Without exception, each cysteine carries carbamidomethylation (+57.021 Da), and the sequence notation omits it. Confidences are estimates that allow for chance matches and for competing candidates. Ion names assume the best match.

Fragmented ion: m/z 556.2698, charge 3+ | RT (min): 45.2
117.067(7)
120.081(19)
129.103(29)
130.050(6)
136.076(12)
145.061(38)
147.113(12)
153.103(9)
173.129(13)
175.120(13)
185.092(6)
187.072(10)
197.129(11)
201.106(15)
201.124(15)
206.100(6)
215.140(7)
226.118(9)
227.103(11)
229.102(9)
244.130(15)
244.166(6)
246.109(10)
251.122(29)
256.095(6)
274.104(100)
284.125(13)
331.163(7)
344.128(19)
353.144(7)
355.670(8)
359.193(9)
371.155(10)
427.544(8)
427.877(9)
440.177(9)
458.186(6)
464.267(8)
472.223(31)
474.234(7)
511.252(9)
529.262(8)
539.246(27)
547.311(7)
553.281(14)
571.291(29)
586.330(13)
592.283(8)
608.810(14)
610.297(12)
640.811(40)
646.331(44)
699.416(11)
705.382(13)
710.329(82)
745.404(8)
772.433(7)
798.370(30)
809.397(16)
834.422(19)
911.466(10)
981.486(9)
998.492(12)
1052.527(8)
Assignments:
a2+: 117.07
imm Y: 136.08
b2+: 145.06
y1+: 175.12
a3+: 246.11
b3-H2O+: 256.10
b3+: 274.10
internal PMD: 344.13
y5++: 355.67
internal PMDK: 472.22
internal PMDKV: 571.29
y9++: 592.28
y10-CH4SO++: 608.81
y10++: 640.81
y5-CH4SO+: 646.33
y5+: 710.33
y6-CH4SO+: 745.40
y6+: 809.40
y8+: 1052.53
Suggested sequence: SGEIPMDKVPYM[Oxidation]QR, probability 99%
Molecular formula: C71H115N19O23S2
Calculated mass: 1665.7855 Da
Intensity explained: 48%
Cleavages seen: 8 of 13
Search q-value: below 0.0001
From protein: MRPL25 domain-containing protein (Esi_0058_0050, D7G4S4)
Residues: 103-116
Neutral mass: 1665.788 Da
Residues the ladder does not order: S1-G2, D7-K8, P10-Q13
Looks chimeric with: MFEGTLESAK (2+), giving y1+ 147.11, y5+ 547.31, y7+ 705.38, y8+ 834.42, y9+ 981.49

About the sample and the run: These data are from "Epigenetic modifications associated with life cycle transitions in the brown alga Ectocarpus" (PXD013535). The sample comes from Ectocarpus siliculosus. Experimental condition: strain: Ec32; material: histones from isolated nuclei; extract: acid-extracted histones, SDS-PAGE gel band, protease digest. Protease used: trypsin. Fragmentation was carried out by HCD, with Q Exactive HF-X as the instrument.